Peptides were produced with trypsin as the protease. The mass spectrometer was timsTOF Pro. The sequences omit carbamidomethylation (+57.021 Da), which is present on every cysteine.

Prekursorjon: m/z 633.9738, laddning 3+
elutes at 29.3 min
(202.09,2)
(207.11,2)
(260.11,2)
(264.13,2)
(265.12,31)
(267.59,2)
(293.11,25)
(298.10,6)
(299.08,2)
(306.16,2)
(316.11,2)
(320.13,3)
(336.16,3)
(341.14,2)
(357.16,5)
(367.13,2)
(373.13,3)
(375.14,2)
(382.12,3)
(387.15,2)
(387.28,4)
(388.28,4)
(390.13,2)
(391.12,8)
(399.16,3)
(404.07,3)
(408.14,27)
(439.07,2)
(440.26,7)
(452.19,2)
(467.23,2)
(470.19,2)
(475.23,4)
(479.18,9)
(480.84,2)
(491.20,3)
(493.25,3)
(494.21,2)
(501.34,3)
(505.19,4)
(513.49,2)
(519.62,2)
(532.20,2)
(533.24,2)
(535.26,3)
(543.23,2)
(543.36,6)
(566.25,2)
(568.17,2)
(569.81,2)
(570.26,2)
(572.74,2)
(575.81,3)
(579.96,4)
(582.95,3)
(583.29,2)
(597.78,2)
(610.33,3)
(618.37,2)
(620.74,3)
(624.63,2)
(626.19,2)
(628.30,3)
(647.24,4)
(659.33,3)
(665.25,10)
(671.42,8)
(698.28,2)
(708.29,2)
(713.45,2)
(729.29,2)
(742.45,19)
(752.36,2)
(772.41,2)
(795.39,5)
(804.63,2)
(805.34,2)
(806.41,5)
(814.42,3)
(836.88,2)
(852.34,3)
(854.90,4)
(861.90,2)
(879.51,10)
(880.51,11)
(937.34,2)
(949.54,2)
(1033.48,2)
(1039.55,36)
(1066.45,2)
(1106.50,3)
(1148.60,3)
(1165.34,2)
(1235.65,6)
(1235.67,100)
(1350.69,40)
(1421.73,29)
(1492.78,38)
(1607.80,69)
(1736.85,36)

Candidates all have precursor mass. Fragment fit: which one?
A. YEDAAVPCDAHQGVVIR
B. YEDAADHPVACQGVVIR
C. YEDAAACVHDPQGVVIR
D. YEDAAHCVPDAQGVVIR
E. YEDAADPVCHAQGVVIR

E: YEDAADPVCHAQGVVIR. Count the b and y ions that match: 13 for A, 13 for B, 11 for C, 12 for D and 18 for E.

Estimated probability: 99%
Matched peaks:
1235.67 y11
1607.80 y15
1350.69 y12
1492.78 y14
1736.85 y16
1039.55 y9
265.12 a2
1421.73 y13
408.14 b3
293.11 b2
742.45 y7
665.25 b6
879.51 y8
479.18 b4
671.42 y6
440.26 y8++
298.10 int(EDA-H2O)
543.36 y5
795.39 y15-H2O++
647.24 b6-H2O
854.90 b16-NH3++
387.28 y3
373.13 int(DAAD)
628.30 parent-NH3+++
390.13 b3-H2O
532.20 b5-H2O
387.15 int(EDAA)
569.81 y10++
260.11 int(VC)
316.11 int(EDA)